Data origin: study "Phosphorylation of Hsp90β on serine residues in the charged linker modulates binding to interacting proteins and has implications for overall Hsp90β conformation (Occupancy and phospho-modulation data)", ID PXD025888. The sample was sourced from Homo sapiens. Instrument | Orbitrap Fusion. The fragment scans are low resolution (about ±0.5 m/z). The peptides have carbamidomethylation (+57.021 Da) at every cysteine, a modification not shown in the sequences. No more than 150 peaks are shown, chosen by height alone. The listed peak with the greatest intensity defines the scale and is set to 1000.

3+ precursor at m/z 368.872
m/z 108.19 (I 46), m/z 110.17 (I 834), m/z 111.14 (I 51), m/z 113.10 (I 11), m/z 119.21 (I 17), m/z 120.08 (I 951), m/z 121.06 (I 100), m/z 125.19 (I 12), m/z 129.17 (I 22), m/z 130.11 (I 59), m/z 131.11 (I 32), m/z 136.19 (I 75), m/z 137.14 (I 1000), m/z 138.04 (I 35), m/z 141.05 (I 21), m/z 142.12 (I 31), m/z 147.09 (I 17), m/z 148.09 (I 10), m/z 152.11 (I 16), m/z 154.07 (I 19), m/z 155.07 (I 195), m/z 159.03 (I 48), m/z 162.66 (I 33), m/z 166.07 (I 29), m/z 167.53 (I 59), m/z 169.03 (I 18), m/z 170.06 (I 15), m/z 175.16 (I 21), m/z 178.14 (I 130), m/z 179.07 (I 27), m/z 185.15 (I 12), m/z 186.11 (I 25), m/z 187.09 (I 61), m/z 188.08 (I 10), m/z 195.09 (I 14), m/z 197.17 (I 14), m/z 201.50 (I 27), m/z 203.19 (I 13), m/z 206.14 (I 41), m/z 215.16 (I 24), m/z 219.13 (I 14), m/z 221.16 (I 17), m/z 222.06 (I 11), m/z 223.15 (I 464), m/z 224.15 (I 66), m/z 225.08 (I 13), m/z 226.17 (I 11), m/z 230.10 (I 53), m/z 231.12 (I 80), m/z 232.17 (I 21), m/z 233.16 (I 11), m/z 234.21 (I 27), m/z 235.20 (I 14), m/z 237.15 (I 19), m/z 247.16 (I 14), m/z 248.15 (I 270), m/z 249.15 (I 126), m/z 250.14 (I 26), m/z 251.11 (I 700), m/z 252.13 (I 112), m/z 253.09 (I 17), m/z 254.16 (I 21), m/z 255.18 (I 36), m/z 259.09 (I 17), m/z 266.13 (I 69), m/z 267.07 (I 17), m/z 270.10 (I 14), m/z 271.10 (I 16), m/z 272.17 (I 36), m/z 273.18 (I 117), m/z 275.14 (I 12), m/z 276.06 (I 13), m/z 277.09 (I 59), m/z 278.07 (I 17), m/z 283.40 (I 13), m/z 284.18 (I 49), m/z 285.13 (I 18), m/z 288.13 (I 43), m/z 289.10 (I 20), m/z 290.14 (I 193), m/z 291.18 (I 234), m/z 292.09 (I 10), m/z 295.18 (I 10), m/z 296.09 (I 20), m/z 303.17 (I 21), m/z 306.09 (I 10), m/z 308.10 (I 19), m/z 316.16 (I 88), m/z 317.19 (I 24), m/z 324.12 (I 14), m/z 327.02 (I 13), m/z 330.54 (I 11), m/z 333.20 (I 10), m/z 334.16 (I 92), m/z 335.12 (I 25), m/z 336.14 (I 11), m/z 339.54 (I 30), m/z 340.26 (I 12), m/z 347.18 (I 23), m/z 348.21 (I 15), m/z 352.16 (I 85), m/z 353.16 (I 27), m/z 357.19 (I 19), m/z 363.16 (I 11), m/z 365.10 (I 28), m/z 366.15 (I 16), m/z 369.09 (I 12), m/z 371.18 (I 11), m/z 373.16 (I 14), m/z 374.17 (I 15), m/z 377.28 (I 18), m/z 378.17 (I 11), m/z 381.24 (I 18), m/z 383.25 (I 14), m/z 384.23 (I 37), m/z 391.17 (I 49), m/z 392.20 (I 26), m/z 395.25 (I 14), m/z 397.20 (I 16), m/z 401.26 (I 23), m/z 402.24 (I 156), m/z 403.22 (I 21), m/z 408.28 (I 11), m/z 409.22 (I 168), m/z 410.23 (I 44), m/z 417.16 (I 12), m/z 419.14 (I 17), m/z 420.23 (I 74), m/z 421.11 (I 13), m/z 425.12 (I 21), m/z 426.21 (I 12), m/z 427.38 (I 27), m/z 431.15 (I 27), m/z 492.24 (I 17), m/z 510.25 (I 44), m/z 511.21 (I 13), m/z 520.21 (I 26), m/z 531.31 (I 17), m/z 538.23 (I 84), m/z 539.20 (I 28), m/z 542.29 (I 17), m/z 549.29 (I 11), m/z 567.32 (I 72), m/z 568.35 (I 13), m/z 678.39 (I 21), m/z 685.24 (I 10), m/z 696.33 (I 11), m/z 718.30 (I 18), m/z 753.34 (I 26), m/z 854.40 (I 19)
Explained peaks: y1-H2O = 137.14, immonium F = 120.08, immonium H = 110.17, b2 = 251.11, a2 = 223.15, y2 = 291.18, y1 = 155.07, b4 = 409.22, y3-H2O = 402.24, y2-H2O = 273.18, b3-H2O or b6-H2O++ = 334.16, b3 = 352.16, b5 = 538.23, y3 = 420.23, y4 = 567.32, y4++ = 284.18, b4 13C = 410.23, b5 13C = 539.20, b3 13C = 353.16, y6 = 753.34, y4 13C = 568.35, y3 13C = 421.11
Assignment: HLTGEFEK(+8)K(+8)
Probability correct: 99%
Modifications: a heavy SILAC label on K8 and a heavy SILAC label on K9
Theoretical neutral mass: 1103.5946 Da
Bond coverage: 7 of 8
Protein match: GTP-binding nuclear protein Ran (RAN, P62826)
Position in protein: 30-38
Organism: Homo sapiens
Order not fixed by the main ion series: H1-L2